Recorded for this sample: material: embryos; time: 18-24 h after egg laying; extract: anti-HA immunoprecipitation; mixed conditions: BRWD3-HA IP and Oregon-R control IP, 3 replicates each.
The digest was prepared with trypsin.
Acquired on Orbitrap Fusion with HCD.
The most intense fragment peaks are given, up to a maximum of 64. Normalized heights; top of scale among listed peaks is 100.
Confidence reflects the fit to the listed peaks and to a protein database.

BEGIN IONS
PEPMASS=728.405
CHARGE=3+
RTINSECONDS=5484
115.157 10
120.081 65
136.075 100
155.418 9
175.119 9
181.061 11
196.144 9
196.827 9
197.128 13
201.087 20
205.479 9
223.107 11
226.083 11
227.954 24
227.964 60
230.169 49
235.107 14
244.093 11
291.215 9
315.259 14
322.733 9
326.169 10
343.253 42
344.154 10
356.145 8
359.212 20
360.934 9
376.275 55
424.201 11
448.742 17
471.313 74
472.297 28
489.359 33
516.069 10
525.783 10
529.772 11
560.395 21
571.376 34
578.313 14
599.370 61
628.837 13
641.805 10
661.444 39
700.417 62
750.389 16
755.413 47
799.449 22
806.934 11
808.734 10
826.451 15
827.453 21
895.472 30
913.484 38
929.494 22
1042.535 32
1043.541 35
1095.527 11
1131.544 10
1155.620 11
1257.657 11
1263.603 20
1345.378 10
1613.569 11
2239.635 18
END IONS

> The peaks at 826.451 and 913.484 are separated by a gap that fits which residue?
Observed difference: 87.033. Matching residue: serine (S). Residue mass: 87.032.

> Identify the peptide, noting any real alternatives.
(+229.16)-ELPADASYADFLTAIK(+229.16), probability 99%

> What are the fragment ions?
376.275: y_1 | 489.359: y_2 | 560.395: y_3 | 661.444: y_4 | 359.212: b_1 | 472.297: b_2 | 755.413: b_5 | 826.451: b_6 | 913.484: b_7 | 895.472: b_7-H2O | 120.081: Imm-F | 136.075: Imm-Y | 230.169: cleaved tag

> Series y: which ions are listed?
y1, y2, y3 and y4.